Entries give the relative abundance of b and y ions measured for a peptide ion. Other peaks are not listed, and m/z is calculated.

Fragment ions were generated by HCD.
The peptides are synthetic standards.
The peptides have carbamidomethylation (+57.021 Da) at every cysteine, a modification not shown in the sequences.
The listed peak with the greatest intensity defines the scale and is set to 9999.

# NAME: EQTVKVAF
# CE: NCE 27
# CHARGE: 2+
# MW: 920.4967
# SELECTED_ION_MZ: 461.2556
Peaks
166.086,"9999" (y1+)
664.403,"6000" (y6+)
464.287,"5800" (y4+)
237.123,"3200" (y2+)
563.355,"2199" (y5+)
258.108,"1500" (b2+)
756.425,"900" (b7+)
685.388,"800" (b6+)
336.192,"400" (y3+)
359.156,"400" (b3+)
332.705,"300" (y6++)
378.716,"200" (b7++)
458.225,"200" (b4+)

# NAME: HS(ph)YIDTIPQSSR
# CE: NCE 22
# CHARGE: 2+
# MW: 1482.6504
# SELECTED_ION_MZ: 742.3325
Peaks
574.294,"9999" (y5+)
910.371,"3899" (b7+)
903.453,"2800" (y8+)
788.426,"2500" (y7+)
696.239,"2300" (b5+)
581.212,"1899" (b4+)
1179.600,"1700" (y10+)
305.065,"1400" (b2+)
687.378,"1200" (y6+)
1016.537,"1200" (y9+)
1346.599,"1100" (y11+)
797.287,"700" (b6+)
262.151,"400" (y2+)
468.128,"400" (b3+)
349.183,"300" (y3+)
1135.482,"300" (b9+)
175.119,"200" (y1+)
477.242,"200" (y4+)
673.803,"200" (y11++)

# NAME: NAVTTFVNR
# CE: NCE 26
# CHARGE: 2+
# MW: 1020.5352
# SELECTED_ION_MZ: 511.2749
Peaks
737.394,"9999" (y6+)
836.462,"4299" (y7+)
285.156,"3701" (b3+)
186.087,"3100" (b2+)
636.346,"2300" (y5+)
535.299,"1100" (y4+)
388.230,"600" (y3+)
386.203,"500" (b4+)
289.162,"300" (y2+)
418.735,"200" (y7++)
907.500,"200" (y8+)
175.119,"100" (y1+)

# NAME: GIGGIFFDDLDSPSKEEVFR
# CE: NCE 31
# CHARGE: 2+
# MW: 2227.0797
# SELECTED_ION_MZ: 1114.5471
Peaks
1078.553,"9999" (y9+)
285.156,"7201" (b4+)
991.521,"6401" (y8+)
915.931,"5000" (y15++)
1193.580,"4599" (y10+)
1536.718,"3798" (y13+)
1683.786,"3300" (y14+)
1029.494,"3100" (y18++)
1306.664,"2900" (y11+)
1421.691,"2900" (y12+)
228.134,"2600" (b3+)
1830.854,"2600" (y15+)
175.119,"2300" (y1+)
550.298,"2300" (y4+)
421.256,"2099" (y3+)
679.341,"2099" (y5+)
398.240,"1999" (b5+)
842.397,"1999" (y14++)
322.187,"1700" (y2+)
807.436,"1300" (y6+)
545.308,"1200" (b6+)
171.113,"1100" (b2+)
711.349,"1100" (y12++)
1000.984,"1000" (y17++)
768.862,"900" (y13++)
894.468,"900" (y7+)
922.430,"700" (b9+)
972.473,"600" (y16++)
1150.542,"600" (b11+)
692.377,"500" (b7+)
904.423,"500" (b17++)
653.836,"400" (y11++)
597.293,"200" (y10++)
1035.515,"200" (b10+)
1086.036,"100" (y19++)
1237.573,"100" (b12+)
1807.839,"100" (b17+)

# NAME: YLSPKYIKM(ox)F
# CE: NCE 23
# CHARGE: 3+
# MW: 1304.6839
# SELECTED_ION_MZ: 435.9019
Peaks
515.276,"9999" (y8++)
571.818,"3999" (y9++)
471.760,"1600" (y7++)
277.155,"1300" (b2+)
166.086,"1100" (y1+)
570.810,"1100" (b9++)
423.233,"600" (y6++)
313.122,"400" (y2+)
441.217,"400" (y3+)
554.301,"400" (y4+)
717.364,"400" (y5+)
359.186,"300" (y5++)
589.334,"300" (b5+)
364.187,"200" (b3+)
845.459,"200" (y6+)
942.512,"200" (y7+)

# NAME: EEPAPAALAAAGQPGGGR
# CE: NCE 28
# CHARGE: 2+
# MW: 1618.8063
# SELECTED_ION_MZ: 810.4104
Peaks
1193.639,"9999" (y14+)
681.368,"9398" (y16++)
597.323,"8300" (y14++)
841.427,"7900" (y10+)
770.390,"6298" (y9+)
443.236,"6098" (y5+)
628.316,"5097" (y7+)
954.512,"5097" (y11+)
699.353,"4699" (y8+)
1025.549,"3100" (y12+)
259.092,"2199" (b2+)
427.182,"1800" (b4+)
1361.728,"1200" (y16+)
356.145,"1100" (b3+)
779.393,"1100" (b8+)
571.295,"900" (y6+)
666.309,"900" (b7+)
850.430,"900" (b9+)
1096.586,"900" (y13+)
1264.676,"700" (y15+)
921.468,"600" (b10+)
992.505,"600" (b11+)
595.272,"400" (b6+)
632.841,"400" (y15++)
1177.585,"400" (b13+)
289.162,"200" (y3+)

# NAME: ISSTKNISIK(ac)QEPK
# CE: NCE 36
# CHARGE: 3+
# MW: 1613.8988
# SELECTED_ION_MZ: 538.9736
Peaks
871.488,"9999" (y7+)
244.166,"9799" (y2+)
671.372,"7900" (y5+)
1098.615,"7402" (y9+)
984.572,"4799" (y8+)
751.415,"4199" (y13++)
784.456,"4199" (y6+)
631.341,"3200" (b6+)
147.113,"2700" (y1+)
201.123,"2700" (b2+)
501.267,"2700" (y4+)
613.859,"2500" (y10++)
744.425,"1500" (b7+)
831.457,"1200" (b8+)
707.899,"1100" (y12++)
1226.710,"900" (y10+)
664.383,"800" (y11++)

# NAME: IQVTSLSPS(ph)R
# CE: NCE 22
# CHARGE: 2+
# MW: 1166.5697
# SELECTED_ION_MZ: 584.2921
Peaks
242.150,"9999" (b2+)
926.434,"7900" (y8+)
827.366,"5200" (y7+)
341.218,"2900" (b3+)
526.202,"2300" (y4+)
726.318,"1999" (y6+)
639.286,"1200" (y5+)
442.266,"1100" (b4+)
527.750,"1100" (y9++)
439.170,"900" (y3+)
642.382,"700" (b6+)
529.298,"500" (b5+)
175.119,"200" (y1+)
1054.493,"200" (y9+)
342.117,"100" (y2+)
463.721,"100" (y8++)

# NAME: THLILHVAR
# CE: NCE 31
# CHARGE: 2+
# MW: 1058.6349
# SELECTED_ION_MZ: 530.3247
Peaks
821.536,"9999" (y7+)
239.114,"9501" (b2+)
708.452,"6801" (y6+)
352.198,"5200" (b3+)
595.367,"3899" (y5+)
479.801,"2800" (y8++)
482.283,"2300" (y4+)
465.282,"1100" (b4+)
175.119,"800" (y1+)
345.224,"500" (y3+)
246.156,"400" (y2+)
411.271,"400" (y7++)
578.366,"400" (b5+)
715.425,"200" (b6+)
298.187,"100" (y5++)
814.493,"100" (b7+)